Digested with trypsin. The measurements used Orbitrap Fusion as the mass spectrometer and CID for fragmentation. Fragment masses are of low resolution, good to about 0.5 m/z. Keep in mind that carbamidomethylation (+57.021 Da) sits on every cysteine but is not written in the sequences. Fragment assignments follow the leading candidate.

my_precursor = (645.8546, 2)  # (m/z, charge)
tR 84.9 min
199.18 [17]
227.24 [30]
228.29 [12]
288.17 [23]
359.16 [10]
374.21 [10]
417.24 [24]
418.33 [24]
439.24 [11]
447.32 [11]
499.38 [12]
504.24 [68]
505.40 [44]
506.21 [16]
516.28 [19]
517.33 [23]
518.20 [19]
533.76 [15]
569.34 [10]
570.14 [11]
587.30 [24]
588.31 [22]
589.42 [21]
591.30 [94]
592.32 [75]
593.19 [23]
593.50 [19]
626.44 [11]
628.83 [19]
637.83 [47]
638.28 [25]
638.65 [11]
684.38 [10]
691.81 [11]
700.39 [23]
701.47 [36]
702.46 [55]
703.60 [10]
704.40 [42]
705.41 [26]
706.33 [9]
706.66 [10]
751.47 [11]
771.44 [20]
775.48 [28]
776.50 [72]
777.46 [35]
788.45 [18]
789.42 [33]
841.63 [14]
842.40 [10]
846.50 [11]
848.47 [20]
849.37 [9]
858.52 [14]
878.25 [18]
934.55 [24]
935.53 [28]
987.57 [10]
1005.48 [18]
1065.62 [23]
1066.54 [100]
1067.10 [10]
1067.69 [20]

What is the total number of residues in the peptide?
12 residues in total.

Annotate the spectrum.
591.30 y5 | 504.24 y4 | 637.83 parent-17^2 | 704.40 y6 | 227.24 b2 | 775.48 y7 | 587.30 b6 | 417.24 y3 | 700.39 b7 | 288.17 y2 | 516.28 b5 | 199.18 a2 | 846.50 y8 | 569.34 b6-18

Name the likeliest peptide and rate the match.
{"IIMSAALSSELR": "99%"}

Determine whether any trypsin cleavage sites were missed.
Missed sites: 0.

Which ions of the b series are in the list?
b2, b5, b6 and b7.

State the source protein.
KOW domain-containing protein (AB1Y20_018822, A0AB34JSG5), residues 28 to 39.

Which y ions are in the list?
y2, y3, y4, y5, y6, y7 and y8.